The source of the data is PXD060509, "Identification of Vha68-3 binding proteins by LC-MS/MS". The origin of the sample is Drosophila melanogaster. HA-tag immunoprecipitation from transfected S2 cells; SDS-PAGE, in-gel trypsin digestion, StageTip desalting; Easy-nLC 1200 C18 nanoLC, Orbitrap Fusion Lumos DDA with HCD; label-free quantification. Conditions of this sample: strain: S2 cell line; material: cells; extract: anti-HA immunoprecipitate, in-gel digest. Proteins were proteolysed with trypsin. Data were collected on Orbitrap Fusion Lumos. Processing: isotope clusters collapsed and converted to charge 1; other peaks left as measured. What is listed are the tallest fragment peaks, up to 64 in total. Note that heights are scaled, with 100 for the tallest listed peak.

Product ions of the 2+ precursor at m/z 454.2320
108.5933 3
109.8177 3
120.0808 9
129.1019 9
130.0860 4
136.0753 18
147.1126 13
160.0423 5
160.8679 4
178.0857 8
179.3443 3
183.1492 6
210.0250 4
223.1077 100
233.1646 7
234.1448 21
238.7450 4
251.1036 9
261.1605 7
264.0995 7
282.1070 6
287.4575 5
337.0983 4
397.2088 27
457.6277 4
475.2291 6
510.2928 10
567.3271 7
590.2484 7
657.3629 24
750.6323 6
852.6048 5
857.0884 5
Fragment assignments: {"a2": 223.11, "y3": 397.21, "y5": 657.36, "y2": 234.14, "Imm-Y": 136.08, "y1": 147.11, "y4": 510.29, "b2": 251.10, "Imm-F": 120.08, "y1-H2O": 129.10, "FL internal": 261.16, "FL-CO internal": 233.16, "y1-NH3": 130.09}
Assignment: YSFLYSK
Certainty: 0.98
Elemental formula: C45H62N8O12
Theoretical neutral mass: 906.4487 Da
Mass error: +0.8 ppm
Intensity explained: 72%
Bonds covered: 5 of 6
Protein match: Teneurin-a (Ten-a, Q9VYN8)
Species: Drosophila melanogaster
Stretches of unproven order: Y1-S2